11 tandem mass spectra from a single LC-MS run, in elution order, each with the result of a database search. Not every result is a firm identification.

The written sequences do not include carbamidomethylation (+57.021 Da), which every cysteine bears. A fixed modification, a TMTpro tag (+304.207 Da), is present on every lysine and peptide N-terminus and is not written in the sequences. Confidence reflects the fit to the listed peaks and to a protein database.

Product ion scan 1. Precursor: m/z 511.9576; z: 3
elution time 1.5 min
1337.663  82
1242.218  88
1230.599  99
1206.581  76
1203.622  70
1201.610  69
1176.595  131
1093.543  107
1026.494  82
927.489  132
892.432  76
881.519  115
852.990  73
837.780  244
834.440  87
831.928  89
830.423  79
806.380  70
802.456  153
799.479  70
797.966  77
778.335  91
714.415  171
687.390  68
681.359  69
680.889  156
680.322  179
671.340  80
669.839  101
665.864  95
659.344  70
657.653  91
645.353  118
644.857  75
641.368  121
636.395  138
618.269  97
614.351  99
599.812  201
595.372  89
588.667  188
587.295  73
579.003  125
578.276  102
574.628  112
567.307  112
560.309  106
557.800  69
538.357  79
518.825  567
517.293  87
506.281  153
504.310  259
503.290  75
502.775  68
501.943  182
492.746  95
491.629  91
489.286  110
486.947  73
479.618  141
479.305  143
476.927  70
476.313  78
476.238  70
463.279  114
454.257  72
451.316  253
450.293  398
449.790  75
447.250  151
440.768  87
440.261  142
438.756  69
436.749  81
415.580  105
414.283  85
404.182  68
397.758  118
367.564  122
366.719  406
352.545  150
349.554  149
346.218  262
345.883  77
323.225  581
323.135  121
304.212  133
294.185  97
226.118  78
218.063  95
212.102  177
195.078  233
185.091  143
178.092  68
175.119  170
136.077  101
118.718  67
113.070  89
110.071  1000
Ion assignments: -
Suggested sequence: no peptide assigned

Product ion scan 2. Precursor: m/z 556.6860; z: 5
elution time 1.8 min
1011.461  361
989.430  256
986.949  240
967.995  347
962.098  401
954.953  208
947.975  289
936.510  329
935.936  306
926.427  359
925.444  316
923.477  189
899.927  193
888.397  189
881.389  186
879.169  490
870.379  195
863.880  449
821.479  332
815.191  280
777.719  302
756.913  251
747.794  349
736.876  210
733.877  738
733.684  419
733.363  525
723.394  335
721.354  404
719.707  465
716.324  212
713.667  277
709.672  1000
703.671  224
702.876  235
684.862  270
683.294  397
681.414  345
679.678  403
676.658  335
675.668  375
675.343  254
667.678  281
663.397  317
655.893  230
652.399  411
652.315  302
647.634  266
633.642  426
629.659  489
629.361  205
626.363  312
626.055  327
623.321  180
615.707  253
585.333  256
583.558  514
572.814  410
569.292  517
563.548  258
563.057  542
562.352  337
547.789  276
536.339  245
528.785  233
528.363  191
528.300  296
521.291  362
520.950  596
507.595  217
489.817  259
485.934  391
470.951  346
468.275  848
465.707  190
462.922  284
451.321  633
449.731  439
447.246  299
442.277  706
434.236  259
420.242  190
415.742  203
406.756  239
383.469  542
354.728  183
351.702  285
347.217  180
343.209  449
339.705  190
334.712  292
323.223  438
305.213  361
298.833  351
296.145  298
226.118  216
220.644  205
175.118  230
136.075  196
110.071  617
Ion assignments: -
Suggested sequence: no confident match

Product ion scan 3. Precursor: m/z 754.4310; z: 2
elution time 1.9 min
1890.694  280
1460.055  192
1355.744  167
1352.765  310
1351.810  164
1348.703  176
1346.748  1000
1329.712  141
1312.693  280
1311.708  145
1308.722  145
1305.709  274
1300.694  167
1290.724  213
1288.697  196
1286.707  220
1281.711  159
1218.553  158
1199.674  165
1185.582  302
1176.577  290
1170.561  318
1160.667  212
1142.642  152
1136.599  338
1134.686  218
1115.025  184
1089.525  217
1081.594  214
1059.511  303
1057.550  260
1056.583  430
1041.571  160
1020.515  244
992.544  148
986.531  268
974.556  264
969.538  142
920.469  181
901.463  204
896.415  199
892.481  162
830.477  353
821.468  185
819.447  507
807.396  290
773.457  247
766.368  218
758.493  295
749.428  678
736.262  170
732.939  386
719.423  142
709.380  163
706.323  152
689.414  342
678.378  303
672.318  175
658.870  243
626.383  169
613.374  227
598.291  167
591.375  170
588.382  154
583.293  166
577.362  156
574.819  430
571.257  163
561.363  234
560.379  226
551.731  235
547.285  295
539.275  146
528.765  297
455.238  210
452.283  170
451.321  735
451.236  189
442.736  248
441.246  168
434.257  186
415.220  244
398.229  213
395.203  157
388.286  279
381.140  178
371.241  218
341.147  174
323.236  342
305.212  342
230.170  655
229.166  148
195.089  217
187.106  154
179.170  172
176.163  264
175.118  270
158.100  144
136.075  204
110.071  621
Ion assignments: -
Suggested sequence: unknown

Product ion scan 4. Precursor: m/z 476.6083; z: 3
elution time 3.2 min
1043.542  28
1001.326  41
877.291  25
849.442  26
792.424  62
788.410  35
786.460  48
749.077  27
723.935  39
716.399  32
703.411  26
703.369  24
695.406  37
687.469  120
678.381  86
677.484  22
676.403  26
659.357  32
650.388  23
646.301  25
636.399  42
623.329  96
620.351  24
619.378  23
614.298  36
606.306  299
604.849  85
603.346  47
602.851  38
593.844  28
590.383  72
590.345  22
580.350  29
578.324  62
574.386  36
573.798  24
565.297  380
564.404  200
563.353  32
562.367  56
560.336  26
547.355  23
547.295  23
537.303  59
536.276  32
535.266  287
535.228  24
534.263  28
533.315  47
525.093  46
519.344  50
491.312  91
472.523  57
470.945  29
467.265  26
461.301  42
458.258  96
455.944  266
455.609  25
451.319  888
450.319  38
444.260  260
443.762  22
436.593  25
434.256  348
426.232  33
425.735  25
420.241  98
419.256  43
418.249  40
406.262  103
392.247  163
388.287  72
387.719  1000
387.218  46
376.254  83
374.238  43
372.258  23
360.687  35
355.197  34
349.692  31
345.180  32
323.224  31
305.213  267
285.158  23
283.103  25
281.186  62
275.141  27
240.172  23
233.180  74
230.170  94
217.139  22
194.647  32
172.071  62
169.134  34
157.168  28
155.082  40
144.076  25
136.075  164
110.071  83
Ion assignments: 451.32 is y1, 565.30 is b2, 434.26 is b1, 305.21 is tag ion, 406.26 is a1, 678.38 is b3, 792.42 is b4, 537.30 is a2, 636.40 is y3, 849.44 is b5, 619.38 is y3-17, 650.39 is a3
Suggested sequence: EMLNGQK
ID confidence: 75%
Next best: something else - 25%

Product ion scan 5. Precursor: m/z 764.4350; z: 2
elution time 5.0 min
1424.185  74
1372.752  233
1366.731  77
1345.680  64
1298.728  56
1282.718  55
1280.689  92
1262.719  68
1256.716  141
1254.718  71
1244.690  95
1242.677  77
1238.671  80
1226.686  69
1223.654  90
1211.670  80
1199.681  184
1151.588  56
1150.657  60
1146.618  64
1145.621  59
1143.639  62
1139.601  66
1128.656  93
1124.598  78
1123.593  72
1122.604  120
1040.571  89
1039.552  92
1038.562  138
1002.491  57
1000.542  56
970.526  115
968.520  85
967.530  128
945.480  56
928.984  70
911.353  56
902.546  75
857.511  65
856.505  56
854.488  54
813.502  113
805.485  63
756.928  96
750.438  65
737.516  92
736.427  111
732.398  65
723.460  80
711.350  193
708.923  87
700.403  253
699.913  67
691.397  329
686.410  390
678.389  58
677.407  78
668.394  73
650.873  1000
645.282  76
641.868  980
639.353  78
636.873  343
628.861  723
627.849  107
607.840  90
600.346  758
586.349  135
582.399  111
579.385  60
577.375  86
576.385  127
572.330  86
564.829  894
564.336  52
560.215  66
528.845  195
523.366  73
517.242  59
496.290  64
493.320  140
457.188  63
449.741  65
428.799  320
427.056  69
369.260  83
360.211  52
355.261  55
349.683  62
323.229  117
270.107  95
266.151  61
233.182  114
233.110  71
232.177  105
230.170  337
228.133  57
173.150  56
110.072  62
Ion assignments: -
Suggested sequence: unknown

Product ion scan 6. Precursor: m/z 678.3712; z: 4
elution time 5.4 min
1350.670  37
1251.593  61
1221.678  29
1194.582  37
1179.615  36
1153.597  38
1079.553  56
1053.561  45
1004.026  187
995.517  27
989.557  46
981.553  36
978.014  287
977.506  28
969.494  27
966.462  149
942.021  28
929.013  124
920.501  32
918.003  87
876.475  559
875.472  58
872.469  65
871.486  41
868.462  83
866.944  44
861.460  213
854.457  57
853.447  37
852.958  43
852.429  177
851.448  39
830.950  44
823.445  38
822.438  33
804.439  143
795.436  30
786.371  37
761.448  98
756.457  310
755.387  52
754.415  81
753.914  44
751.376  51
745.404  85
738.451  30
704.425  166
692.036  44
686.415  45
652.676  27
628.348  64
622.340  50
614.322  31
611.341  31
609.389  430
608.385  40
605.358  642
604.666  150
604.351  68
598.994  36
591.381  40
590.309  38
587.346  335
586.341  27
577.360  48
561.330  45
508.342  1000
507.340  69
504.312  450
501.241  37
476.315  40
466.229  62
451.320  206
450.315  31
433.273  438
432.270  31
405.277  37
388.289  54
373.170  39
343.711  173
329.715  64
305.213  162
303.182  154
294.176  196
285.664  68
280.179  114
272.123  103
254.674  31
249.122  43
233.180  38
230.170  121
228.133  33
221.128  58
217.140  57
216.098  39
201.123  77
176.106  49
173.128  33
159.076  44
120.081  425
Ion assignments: -
Suggested sequence: no confident match

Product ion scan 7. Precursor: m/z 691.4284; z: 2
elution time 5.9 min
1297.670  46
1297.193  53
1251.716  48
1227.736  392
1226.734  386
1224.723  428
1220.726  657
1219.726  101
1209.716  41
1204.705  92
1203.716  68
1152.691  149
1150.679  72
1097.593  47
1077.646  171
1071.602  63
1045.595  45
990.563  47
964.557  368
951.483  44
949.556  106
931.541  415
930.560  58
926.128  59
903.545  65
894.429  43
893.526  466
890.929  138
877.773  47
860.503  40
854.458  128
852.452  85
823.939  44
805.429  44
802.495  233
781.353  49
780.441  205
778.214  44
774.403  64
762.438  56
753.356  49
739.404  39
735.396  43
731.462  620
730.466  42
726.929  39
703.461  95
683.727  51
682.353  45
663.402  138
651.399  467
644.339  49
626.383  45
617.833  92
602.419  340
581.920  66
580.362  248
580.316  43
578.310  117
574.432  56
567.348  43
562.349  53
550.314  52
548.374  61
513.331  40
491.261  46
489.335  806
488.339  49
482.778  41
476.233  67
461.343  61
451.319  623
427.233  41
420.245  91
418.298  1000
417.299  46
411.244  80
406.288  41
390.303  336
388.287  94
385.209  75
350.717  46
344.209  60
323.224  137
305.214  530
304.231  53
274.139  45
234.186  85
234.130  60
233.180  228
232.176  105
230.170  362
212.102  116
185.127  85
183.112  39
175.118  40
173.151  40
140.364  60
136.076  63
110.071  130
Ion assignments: 418.30 is b1, 489.34 is b2, 451.32 is y1, 731.46 is b4, 305.21 is tag ion, 651.40 is y3, 893.53 is y5, 931.54 is b6, 964.56 is y6, 602.42 is b3, 390.30 is a1, 580.36 is y2, 802.50 is b5, 780.44 is y4, 185.13 is AL internal, 385.21 is ALEA internal, 903.55 is a6, 461.34 is a2, 762.44 is y4-18, 562.35 is y2-18
Suggested sequence: LALEAEK
ID confidence: 90%
Next best: none close

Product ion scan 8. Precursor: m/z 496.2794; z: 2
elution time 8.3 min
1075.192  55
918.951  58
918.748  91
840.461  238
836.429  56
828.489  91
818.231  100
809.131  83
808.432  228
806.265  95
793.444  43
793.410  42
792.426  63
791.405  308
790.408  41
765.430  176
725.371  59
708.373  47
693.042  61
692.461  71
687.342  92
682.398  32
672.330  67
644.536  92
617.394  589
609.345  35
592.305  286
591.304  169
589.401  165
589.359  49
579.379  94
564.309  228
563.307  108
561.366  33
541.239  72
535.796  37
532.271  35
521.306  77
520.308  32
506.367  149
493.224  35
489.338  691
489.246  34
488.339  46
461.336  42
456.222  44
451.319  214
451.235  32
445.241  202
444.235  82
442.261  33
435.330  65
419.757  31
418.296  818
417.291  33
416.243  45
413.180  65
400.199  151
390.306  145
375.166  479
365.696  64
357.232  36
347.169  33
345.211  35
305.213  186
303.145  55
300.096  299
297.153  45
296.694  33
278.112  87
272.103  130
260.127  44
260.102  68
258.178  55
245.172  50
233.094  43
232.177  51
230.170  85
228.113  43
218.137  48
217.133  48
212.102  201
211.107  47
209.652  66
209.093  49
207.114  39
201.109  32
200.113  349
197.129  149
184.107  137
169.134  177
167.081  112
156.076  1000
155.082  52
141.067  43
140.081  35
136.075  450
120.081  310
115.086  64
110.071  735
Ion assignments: -
Suggested sequence: no reliable match

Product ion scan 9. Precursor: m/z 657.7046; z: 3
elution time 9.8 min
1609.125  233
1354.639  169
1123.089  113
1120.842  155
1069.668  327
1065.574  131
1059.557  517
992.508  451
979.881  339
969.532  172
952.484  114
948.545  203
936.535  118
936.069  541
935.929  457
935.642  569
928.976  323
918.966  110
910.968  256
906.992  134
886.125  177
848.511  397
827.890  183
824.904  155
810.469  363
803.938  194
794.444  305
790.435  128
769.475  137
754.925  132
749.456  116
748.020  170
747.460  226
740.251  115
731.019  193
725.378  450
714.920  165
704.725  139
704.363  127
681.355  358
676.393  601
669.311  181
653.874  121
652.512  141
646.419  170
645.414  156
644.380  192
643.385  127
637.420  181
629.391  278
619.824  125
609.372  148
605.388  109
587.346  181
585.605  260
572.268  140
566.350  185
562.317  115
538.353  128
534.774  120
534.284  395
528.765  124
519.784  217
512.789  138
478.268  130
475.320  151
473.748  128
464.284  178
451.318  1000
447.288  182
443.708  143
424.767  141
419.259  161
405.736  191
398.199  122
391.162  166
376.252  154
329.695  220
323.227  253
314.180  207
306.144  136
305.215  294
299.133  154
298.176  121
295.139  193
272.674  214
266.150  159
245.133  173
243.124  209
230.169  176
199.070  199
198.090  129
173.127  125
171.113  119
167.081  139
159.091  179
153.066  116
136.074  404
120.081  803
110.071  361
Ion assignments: 451.32 is y1, 120.08 is imm. F, 992.51 is b6-18, 848.51 is y5, 534.28 is b2, 681.36 is b3, 794.44 is b4, 305.22 is tag ion, 637.42 is y3, 419.26 is b1, 424.77 is y5^2
Suggested sequence: NDFIESLPNSVK
ID confidence: 70%
Next best: something else - 30%

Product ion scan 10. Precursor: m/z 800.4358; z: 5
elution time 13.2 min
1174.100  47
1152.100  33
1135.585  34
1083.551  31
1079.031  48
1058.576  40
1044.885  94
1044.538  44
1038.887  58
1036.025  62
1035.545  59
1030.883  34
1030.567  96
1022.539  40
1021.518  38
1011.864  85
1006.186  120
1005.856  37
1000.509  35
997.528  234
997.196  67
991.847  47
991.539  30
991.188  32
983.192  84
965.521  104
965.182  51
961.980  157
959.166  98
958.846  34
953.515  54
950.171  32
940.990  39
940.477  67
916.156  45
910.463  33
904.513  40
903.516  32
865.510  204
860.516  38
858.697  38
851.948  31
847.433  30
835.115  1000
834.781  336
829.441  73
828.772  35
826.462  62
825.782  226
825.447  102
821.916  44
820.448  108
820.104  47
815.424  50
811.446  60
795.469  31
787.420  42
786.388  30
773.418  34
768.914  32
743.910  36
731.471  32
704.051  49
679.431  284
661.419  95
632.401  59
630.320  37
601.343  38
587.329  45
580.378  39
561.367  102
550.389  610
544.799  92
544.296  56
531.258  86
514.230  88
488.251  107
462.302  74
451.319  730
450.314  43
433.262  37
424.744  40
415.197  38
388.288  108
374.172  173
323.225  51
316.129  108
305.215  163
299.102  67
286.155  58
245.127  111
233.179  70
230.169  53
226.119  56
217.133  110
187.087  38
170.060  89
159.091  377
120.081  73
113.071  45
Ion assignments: -
Suggested sequence: unassigned

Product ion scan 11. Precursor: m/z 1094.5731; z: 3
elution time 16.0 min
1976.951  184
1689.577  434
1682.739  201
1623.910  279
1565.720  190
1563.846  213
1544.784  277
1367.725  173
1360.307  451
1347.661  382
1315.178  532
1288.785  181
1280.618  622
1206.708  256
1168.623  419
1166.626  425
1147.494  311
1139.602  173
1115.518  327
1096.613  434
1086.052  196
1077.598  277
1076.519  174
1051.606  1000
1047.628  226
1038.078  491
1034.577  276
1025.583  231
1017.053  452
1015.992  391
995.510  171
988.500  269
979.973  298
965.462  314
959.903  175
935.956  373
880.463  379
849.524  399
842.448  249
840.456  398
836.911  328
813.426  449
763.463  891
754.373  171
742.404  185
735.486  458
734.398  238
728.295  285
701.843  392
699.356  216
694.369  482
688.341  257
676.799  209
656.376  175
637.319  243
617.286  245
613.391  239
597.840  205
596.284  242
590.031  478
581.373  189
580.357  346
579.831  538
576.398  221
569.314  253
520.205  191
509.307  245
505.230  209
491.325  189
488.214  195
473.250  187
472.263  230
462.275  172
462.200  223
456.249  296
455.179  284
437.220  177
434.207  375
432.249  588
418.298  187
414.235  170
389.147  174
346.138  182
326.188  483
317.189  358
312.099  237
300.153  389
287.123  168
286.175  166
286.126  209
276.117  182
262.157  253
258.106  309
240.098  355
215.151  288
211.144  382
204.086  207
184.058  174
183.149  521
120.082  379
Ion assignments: -
Suggested sequence: not identified

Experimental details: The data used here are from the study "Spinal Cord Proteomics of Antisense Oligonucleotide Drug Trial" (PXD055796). The sample material stems from Homo sapiens. The sample: run type: fraction series; material: spinal cord tissue; extract: high-pH reversed-phase peptide fraction; fraction: 87. The proteins underwent trypsin digestion. How were the spectra acquired? On Orbitrap Astral, using HCD.